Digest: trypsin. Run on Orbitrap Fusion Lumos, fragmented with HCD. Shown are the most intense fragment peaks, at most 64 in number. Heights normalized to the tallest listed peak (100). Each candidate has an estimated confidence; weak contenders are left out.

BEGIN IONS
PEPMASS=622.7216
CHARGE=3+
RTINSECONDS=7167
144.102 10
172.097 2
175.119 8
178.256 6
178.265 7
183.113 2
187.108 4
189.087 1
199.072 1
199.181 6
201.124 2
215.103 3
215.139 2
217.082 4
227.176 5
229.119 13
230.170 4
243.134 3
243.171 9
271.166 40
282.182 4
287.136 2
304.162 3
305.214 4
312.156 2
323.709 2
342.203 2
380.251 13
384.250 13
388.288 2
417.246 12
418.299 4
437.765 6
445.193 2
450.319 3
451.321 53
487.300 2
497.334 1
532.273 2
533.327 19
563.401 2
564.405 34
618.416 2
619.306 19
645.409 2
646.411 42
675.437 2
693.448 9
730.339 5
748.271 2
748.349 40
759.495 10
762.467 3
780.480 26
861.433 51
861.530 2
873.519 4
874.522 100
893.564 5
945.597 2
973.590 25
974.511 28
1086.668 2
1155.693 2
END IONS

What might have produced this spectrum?
[+304.2071]-LDILDVLSEIK[+304.2071]
Reliability: 0.99
Alternative assignments: -

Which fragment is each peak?
183.113 is LS-18 internal, 187.108 is DV-28 internal, 189.087 is SE-28 internal, 199.072 is SE-18 internal, 199.181 is IL-28 internal, 201.124 is LS internal, 215.103 is DV internal, 215.139 is EI-28 internal, 217.082 is SE internal, 227.176 is IL internal, 229.119 is DI internal, 243.134 is EI internal, 305.214 is intact tag, 342.203 is DIL internal, 418.299 is b_1, 451.321 is y_1, 533.327 is b_2, 564.405 is y_2, 618.416 is a_3, 646.411 is b_3, 675.437 is y_3-18, 693.448 is y_3, 759.495 is b_4, 762.467 is y_4-18, 780.480 is y_4, 874.522 is b_5, 893.564 is y_5, 945.597 is a_6, 973.590 is b_6, 1086.668 is b_7, 1155.693 is b_8-18

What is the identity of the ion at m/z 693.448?
m/z 693.448: y_3, the last 3 residues (EIK), charge 1+.

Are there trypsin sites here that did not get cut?
Zero.